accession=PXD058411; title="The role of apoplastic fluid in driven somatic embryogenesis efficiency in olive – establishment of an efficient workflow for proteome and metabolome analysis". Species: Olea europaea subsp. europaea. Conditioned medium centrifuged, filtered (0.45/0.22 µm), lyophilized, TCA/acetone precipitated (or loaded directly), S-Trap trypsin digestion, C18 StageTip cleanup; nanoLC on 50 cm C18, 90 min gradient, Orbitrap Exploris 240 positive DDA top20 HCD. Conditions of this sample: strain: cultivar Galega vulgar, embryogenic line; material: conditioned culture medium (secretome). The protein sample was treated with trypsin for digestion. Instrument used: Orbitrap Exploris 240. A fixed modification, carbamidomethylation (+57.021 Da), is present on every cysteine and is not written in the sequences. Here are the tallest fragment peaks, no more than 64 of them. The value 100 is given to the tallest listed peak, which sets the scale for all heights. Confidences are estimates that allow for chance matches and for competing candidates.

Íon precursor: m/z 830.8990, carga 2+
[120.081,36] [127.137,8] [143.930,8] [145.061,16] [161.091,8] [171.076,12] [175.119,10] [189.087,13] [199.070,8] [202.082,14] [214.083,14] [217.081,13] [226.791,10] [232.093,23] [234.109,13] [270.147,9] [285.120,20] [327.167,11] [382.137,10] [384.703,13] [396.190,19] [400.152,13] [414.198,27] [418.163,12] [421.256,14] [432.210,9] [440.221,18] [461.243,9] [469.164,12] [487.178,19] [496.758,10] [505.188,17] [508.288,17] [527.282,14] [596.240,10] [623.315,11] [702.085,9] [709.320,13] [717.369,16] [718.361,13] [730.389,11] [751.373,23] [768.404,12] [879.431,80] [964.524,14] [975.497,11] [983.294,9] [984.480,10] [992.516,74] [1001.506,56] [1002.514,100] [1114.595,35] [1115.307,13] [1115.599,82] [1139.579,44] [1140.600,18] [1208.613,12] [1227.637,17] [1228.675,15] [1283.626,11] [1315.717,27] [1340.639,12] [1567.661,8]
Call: GLLHSDQQLFSGGSTN
Assignment confidence: 0.99
Also possible: none close
Modifications: none; Monoisotopic mass: 1659.7853 Da; Precursor mass error: -1.1 ppm; Matched intensity: 34%; Cleavages seen: 8 of 15; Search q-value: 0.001; Precursor neutral mass: 1659.783 Da; Order not shown by the fragments: G1-H4, S11-S14, T15-N16
Fragment annotation: 234.109: y2 | 421.256: b4 | 508.288: b5 | 623.315: b6 | 751.373: b7 | 879.431: b8 | 440.221: b8++ | 992.516: b9 | 496.758: b9++ | 1139.579: b10 | 217.081: y2-NH3 | 505.188: y6-NH3 | 975.497: b9-NH3 | 1208.613: b11-H2O | 964.524: a9 | 202.082: int(SGG) | 120.081: Imm-F